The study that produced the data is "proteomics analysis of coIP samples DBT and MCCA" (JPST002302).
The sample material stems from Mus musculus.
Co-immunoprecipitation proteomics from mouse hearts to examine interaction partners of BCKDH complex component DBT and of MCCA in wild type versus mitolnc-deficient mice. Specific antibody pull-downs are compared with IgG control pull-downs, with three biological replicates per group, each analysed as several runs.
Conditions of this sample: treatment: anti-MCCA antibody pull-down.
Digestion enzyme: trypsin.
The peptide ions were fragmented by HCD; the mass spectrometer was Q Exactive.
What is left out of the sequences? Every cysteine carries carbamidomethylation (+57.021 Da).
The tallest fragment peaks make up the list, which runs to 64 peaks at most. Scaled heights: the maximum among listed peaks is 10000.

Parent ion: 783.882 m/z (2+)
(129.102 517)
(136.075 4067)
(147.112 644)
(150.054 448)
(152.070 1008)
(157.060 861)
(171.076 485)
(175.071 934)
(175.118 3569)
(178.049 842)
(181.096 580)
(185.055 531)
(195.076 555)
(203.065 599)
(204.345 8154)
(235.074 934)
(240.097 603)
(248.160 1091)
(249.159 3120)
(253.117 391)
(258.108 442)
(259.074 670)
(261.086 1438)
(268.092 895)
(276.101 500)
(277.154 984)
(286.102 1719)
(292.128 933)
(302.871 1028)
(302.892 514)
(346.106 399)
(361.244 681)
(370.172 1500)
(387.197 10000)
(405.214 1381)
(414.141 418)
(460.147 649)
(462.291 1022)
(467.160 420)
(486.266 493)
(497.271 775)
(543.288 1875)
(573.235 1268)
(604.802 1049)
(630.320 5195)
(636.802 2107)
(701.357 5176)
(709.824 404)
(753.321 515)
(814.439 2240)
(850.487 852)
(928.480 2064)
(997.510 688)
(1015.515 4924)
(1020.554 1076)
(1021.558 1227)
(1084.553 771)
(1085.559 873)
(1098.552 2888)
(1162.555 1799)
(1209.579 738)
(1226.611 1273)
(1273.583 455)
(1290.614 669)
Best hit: IYQM[+15.9949]SNLASGVPDR
Posterior probability: 50%
Next best: LYQM[+15.9949]SNLASGVPDR, 50%
Observed mass: 1565.749 Da
Assigned peaks (first sequence): 175.12 y(1) +R, 387.20 y(3) +PD, 486.27 y(4) +V, 543.29 y(5) +G, 630.32 y(6) +S, 701.36 y(7) +A, 814.44 y(8) +L, 928.48 y(9) +N, 1015.52 y(10) +S, 1162.56 y(11) +M[+15.9949], 1290.61 y(12) +Q, 277.15 b(2) +IY, 405.21 b(3) +Q, 753.32 b(6) +M[+15.9949]SN, 370.17 y(3)-NH3, 997.51 y(10)-H2O, 1098.55 y(11)-CH4SO, 1226.61 y(12)-CH4SO, 1273.58 y(12)-NH3, 636.80 y(12)-H2O 2+, 249.16 a(2), 235.07 int(M[+15.9949]S), 276.10 int(QM[+15.9949]), 292.13 int(YQ), 136.08 imm Y